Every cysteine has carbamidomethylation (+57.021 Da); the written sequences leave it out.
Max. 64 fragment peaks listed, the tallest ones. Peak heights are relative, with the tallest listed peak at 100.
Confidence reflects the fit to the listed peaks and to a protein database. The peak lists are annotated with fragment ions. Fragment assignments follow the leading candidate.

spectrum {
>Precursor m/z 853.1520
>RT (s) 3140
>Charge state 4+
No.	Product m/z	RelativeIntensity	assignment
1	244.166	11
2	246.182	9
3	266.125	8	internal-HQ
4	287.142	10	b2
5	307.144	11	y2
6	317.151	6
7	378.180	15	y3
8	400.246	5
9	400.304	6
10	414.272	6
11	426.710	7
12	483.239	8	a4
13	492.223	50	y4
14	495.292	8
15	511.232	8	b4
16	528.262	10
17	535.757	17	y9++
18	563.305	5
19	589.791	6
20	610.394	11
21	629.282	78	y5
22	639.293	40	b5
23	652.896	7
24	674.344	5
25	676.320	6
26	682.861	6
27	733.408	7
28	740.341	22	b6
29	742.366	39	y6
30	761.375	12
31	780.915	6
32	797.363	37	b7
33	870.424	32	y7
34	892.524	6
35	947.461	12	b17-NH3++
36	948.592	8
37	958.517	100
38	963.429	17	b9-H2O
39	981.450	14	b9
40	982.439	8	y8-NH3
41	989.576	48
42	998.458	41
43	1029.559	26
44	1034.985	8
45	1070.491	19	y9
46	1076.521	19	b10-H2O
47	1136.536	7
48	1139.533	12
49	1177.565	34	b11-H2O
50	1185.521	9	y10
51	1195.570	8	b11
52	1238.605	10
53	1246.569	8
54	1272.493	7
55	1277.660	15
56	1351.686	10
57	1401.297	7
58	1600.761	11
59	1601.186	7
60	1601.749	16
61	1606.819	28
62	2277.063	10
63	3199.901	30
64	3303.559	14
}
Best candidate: [Acetyl]-MISHQTGPSITFPDRISAENDAEQLHNACK 0.99
Modifications: acetylation on the N-terminus; Theoretical neutral mass: 3408.5827 Da; Error: -1.1 ppm; Explained intensity: 47%; Bond coverage: 15 of 29; Residues the ladder does not order: M1-I2, S3-H4, P8-S9, I10-T11, F12-N20, A22-E23, C29-K30

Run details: Taxon: Schistosoma mansoni. Conditions of this sample: material: esophageal fragment; time: adult, 45 days after mouse infection. The protease here was trypsin.